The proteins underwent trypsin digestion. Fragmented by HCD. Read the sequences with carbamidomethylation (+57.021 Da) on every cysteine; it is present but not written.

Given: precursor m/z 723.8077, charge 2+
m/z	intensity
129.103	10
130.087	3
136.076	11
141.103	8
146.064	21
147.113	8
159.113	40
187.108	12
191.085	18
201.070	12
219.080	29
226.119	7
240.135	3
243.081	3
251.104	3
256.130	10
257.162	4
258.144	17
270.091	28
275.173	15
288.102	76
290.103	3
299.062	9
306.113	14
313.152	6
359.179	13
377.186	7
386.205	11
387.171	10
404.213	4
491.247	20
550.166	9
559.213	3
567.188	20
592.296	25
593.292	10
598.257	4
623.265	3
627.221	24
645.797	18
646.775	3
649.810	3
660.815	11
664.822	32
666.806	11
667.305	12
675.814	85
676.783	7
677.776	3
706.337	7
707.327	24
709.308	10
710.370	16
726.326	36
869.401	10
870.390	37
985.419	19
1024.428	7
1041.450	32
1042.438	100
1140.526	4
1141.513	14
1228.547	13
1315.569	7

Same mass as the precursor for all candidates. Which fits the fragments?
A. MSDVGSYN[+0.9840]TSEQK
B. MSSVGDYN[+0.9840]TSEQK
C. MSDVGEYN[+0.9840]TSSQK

Selected: B, MSSVGDYN[+0.9840]TSEQK. Totals of matched b and y ions: 10 for A, 14 for B and 5 for C.

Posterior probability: 0.99
Assignments:
129.10: y1-H2O
130.09: y1-NH3
136.08: imm Y
147.11: y1
159.11: internal SV-CO
187.11: internal SV
191.09: a2
201.07: b2-H2O
219.08: b2
257.16: y2-H2O
258.14: y2-NH3
275.17: y2
288.10: b3-H2O
306.11: b3
386.21: y3-H2O
387.17: b4-H2O
404.21: y3
491.25: y4
559.21: b6-H2O
592.30: y5
707.33: y6
870.39: y7
985.42: y8
1024.43: y9-H2O
1042.44: y9
1141.51: y10
1228.55: y11
1315.57: y12